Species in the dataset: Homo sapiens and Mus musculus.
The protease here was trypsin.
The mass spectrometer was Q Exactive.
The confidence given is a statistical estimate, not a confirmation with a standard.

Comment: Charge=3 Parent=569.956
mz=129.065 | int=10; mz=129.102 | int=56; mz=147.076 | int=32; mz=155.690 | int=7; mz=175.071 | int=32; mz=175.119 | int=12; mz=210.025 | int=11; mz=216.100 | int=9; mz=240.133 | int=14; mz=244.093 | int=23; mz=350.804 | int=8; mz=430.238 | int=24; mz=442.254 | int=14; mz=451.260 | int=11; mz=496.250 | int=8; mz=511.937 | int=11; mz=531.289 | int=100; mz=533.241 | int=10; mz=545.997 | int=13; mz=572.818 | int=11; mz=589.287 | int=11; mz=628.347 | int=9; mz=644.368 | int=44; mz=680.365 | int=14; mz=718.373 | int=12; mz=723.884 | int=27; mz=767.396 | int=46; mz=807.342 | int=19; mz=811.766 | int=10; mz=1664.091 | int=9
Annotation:
175.119  y1
430.238  y4
531.289  y5
644.368  y6
451.260  y8++
572.818  y10++
680.365  y12++
723.884  y13++
767.396  y14++
175.071  b2
807.342  b8
589.287  b11++
442.254  y8-H2O++
244.093  b3-H2O
147.076  a2
Hits:
* SSSSSQKDEKITGTPR	near certain
Modifications: none
Molecular formula: C68H118N22O29
Theoretical neutral mass: 1706.8435 Da
Matched intensity: 68%
Protein match: E3 ubiquitin-protein ligase RBBP6 (RBBP6, Q7Z6E9)
Residues: 1074-1089
Protein's organism: Homo sapiens
Neutral mass: 1706.846 Da
Order taken from the database: S5-Q6, K7-D8, E9-K10, G13-P15